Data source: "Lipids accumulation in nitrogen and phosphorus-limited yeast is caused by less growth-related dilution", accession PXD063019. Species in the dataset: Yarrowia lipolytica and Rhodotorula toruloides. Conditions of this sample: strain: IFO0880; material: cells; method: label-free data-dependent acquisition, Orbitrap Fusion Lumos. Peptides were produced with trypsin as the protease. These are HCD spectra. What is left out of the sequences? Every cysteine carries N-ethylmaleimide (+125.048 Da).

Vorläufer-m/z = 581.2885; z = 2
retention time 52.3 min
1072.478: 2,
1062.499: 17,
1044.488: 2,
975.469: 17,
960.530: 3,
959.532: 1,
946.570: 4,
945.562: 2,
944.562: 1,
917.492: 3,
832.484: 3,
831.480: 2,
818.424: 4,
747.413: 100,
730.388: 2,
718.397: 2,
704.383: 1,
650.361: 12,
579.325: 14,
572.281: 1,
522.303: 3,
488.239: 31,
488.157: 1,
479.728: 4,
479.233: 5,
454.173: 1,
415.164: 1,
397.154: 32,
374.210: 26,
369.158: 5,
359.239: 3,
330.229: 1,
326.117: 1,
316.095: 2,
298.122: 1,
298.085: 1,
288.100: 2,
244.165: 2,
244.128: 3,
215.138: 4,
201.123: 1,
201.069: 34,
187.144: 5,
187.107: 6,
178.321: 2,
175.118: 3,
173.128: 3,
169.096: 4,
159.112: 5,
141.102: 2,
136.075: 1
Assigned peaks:
175.118 → y1
359.239 → y3
522.303 → y4
579.325 → y5
650.361 → y6
747.413 → y7
374.210 → y7(2+)
975.469 → y8
488.239 → y8(2+)
1062.499 → y9
187.107 → b2
415.164 → b3
730.388 → y7-17
479.728 → y8-17(2+)
1044.488 → y9-18
169.096 → b2-18
397.154 → b3-18
159.112 → a2
572.281 → precursor-18(2+)
288.100 → int SC-28
298.085 → int SC-18
298.122 → int CP-28
316.095 → int SC
326.117 → int CP
454.173 → int CPAG
136.075 → immonium Y
Candidates: {"VSCPAGYALR": "99%"}
Mods: only the fixed ones | Monoisotopic mass: 1160.5648 Da | Error: -2.0 ppm | Organism: Rhodotorula toruloides | Neutral mass: 1160.562 Da